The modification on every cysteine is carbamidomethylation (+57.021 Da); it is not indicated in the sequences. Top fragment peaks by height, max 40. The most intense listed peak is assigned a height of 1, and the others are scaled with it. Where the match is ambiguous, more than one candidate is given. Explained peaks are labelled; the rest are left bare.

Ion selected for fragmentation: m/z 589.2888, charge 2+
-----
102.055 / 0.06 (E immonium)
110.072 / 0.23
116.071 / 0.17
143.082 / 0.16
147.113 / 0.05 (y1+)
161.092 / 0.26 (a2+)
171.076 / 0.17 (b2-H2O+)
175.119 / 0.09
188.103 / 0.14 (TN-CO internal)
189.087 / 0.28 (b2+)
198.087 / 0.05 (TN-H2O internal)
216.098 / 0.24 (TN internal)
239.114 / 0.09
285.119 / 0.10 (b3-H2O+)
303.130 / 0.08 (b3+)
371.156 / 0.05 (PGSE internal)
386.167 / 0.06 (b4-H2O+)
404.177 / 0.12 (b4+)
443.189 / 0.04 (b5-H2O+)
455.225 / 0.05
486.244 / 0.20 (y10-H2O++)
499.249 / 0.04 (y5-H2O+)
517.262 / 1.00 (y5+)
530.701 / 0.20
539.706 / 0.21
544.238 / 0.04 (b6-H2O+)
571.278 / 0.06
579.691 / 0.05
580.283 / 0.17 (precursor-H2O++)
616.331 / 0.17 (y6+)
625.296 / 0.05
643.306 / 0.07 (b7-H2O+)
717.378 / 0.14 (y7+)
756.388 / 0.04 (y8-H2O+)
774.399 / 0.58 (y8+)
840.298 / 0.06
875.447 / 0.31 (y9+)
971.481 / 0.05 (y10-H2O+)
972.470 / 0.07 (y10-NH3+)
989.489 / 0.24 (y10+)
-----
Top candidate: STNTGTVPGSEK
Estimated confidence: near certain, 99%
Chemical formula: C47H80N14O21
Calculated monoisotopic mass: 1176.5622 Da
Backbone bonds with an ion: 7 of 11
Protein's organism: Homo sapiens
Order not shown by the fragments: S1-T2, P8-E11

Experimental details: Source organism: Homo sapiens. The data were collected using HCD fragmentation.